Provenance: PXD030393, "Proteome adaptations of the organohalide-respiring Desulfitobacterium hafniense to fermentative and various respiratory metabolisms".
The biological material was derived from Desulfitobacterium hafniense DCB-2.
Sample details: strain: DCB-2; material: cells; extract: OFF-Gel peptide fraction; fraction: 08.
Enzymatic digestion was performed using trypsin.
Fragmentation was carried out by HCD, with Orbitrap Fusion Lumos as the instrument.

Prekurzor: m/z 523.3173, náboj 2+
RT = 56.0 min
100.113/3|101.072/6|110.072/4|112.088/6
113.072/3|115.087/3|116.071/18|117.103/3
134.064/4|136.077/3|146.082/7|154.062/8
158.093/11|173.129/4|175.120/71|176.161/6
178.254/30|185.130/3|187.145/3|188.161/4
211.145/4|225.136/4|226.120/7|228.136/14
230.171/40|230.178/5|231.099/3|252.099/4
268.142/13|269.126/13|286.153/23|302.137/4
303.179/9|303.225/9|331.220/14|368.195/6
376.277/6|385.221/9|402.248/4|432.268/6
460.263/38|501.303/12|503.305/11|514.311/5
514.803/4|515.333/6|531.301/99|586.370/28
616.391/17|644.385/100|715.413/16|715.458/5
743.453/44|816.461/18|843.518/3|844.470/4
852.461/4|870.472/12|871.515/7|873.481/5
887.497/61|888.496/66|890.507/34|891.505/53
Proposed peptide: [+229.1629]-TEAIVQR, probability 0.99
Molecular formula: C42[13C]4H81N12[15N]O14; Monoisotopic mass: 1044.6130 Da; Precursor error: +6.7 ppm; Bonds covered: 6 of 6; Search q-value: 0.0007; Organism: Desulfitobacterium hafniense
Assigned peaks: 175.12 -> y1, 303.18 -> y2, 402.25 -> y3, 515.33 -> y4, 586.37 -> y5, 715.41 -> y6, 331.22 -> b1, 460.26 -> b2, 531.30 -> b3, 644.39 -> b4, 743.45 -> b5, 871.52 -> b6, 158.09 -> y1-17, 286.15 -> y2-17, 385.22 -> y3-17, 303.23 -> a1, 432.27 -> a2, 503.31 -> a3, 616.39 -> a4, 715.46 -> a5, 843.52 -> a6, 514.31 -> precursor-18^2, 514.80 -> precursor-17^2, 185.13 -> int. AI, 228.14 -> int. VQ, 101.07 -> Imm-Q, 112.09 -> Imm-R-17, 230.17 -> intact tag